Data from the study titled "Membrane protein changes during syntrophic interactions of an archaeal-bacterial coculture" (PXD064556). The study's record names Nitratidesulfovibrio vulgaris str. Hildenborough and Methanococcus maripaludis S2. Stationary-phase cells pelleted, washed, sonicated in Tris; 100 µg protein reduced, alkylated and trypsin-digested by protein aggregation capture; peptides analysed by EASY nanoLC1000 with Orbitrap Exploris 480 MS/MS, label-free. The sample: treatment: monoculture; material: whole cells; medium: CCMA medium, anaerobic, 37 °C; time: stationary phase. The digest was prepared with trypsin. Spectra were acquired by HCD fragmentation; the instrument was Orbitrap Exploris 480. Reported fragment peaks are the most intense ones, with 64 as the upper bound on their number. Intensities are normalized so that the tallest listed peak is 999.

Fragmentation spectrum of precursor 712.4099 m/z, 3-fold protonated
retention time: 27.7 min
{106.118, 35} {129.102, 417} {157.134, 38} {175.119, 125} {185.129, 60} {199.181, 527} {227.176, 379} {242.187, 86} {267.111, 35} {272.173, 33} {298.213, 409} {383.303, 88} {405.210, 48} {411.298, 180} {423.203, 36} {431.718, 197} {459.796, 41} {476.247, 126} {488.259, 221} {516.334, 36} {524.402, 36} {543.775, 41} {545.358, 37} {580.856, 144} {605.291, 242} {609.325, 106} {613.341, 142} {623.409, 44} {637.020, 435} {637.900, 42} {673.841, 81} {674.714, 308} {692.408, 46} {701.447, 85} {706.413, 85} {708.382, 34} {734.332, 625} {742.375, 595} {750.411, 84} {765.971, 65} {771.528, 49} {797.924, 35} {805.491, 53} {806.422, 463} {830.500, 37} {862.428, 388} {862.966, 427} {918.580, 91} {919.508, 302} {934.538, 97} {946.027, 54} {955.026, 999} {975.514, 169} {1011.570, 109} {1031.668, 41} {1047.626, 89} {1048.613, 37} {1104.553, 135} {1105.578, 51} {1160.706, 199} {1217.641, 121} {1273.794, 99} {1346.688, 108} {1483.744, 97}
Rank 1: LLALLKHELEIKEEATER
Chance of being right: 99%
Molecular formula: C95H163N25O30
Calculated mass: 2134.1998 Da
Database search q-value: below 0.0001
Stretches of unproven order: T16-E17
Fragment assignments: 157.134 internal LA-CO, 175.119 y1, 185.129 internal LA, 199.181 a2, 227.176 b2, 242.187 internal LK, 267.111 internal HE, 298.213 b3, 383.303 a4, 405.210 y3, 411.298 b4, 423.203 y7-NH3^2+, 431.718 y7^2+, 459.796 b8^2+, 476.247 y4, 488.259 y8^2+, 516.334 b9^2+, 543.775 y9-H2O^2+, 580.856 b10^2+, 605.291 y5, 609.325 y10^2+, 613.341 y15^3+, 637.020 y16^3+, 673.841 y11^2+, 674.714 y17^3+, 701.447 b12^2+, 734.332 y6, 742.375 y12^2+, 765.971 b13^2+, 771.528 b7-H2O, 806.422 y13^2+, 862.428 y7, 862.966 y14^2+, 918.580 b8, 919.508 y15^2+, 946.027 y16-H2O^2+, 955.026 y16^2+, 975.514 y8, 1011.570 y17^2+, 1031.668 b9, 1104.553 y9, 1160.706 b10, 1217.641 y10, 1273.794 b11, 1346.688 y11, 1483.744 y12